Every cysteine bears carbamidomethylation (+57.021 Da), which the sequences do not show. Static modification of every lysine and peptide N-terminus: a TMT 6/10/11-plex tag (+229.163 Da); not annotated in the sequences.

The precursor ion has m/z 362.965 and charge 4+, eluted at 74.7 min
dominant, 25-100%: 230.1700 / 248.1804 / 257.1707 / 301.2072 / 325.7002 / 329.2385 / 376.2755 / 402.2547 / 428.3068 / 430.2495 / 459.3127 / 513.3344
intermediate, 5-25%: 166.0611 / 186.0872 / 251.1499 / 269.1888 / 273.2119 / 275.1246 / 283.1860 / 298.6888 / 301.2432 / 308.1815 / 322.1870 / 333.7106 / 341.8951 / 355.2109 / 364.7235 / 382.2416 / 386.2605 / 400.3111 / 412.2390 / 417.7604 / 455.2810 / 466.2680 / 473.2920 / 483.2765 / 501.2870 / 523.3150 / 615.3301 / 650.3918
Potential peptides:
1. AEANALHHK (0.99)
Theoretical neutral mass: 1447.8301 Da; Matched intensity: 66%; Bonds covered: 8 of 8; Source protein: Reticulophagy regulator 2 (RETREG2, Q8NC44); Species: Homo sapiens; Observed mass: 1447.831 Da; Residues whose order the peaks leave open: none
Labelled peaks: 376.2755 (y1), 513.3344 (y2), 257.1707 (y2(2+)), 650.3918 (y3), 325.7002 (y3(2+)), 382.2416 (y4(2+)), 417.7604 (y5(2+)), 301.2072 (b1), 430.2495 (b2), 501.2870 (b3), 615.3301 (b4), 466.2680 (y6-17(2+)), 412.2390 (b2-18), 483.2765 (b3-18), 273.2119 (a1), 402.2547 (a2), 473.2920 (a3), 186.0872 (internal-AN), 251.1499 (internal-LH), 275.1246 (internal-HH), 322.1870 (internal-ALH), 230.1700 (cleaved tag)

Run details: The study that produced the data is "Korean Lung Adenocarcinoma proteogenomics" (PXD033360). Material from Homo sapiens was analysed. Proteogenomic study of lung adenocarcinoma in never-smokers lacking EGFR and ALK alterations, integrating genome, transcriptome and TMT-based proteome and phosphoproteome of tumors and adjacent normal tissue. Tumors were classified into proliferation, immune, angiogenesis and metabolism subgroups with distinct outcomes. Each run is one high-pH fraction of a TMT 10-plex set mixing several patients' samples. Proteolysis: trypsin. Measured on Q Exactive (HCD).